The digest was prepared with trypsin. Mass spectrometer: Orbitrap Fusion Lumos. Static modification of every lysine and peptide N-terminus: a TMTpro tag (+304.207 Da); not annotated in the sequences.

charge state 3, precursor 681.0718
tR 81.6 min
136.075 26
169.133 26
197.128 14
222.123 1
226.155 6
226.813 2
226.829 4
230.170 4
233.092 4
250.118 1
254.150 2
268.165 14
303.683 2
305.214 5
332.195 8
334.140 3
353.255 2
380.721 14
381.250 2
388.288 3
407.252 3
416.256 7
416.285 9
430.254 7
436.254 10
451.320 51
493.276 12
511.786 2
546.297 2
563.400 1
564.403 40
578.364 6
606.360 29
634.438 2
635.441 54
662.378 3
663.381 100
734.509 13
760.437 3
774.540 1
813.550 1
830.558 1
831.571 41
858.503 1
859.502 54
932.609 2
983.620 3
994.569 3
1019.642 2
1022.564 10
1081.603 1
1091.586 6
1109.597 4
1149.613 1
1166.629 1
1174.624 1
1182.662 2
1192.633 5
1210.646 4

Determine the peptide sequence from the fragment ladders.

With a charge of 3+, the precursor at m/z 681.0718 amounts to 2040.194 Da as a neutral molecule.

The y ions, taken from the C-terminus, build up from water plus a proton (19.018):
y1 451.320: +432.302 = K(+304.21)
y2 564.403: +113.083 = L/I
y3 635.441: +71.038 = A
y4 734.509: +99.068 = V
y6 932.609: +198.100 = a mass that would fit P + T
y7 1019.642: +87.033 = S
From the end of the y ladder to the whole peptide (MH+): 1021.56 = a gap that this step does not resolve

b-ion ladder, read starting at the N-terminus, from a single proton (1.007):
b1 436.254: +435.247 = M with the terminal +304.21
b2 493.276: +57.022 = G
b3 606.360: +113.084 = L/I
b4 663.381: +57.021 = G
b5 760.437: +97.056 = P
b6 859.502: +99.065 = V
b7 1022.564: +163.062 = Y
b8 1109.597: +87.033 = S
b9 1210.646: +101.049 = T

Across the two ladders, b 1210.646 to the complement of y 734.509: 97.05 = P

Sequence matched: MGLGPVYSTPVALK (theoretical mass 2040.194 Da). The mass differences alone cannot distinguish L from I.

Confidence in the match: confident, 99%
Interpreted peaks:
* 451.320 = y1
* 564.403 = y2
* 635.441 = y3
* 734.509 = y4
* 416.285 = y5++
* 932.609 = y6
* 1019.642 = y7
* 436.254 = b1
* 493.276 = b2
* 606.360 = b3
* 663.381 = b4
* 760.437 = b5
* 859.502 = b6
* 1022.564 = b7
* 1109.597 = b8
* 1210.646 = b9
* 1091.586 = b8-H2O
* 1192.633 = b9-H2O
* 578.364 = a3
* 994.569 = a7
* 1081.603 = a8
* 169.133 = internal PV-CO
* 197.128 = internal PV
* 254.150 = internal GPV
* 268.165 = internal LGP
* 381.250 = internal PVAL
* 136.075 = immonium Y
* 305.214 = intact tag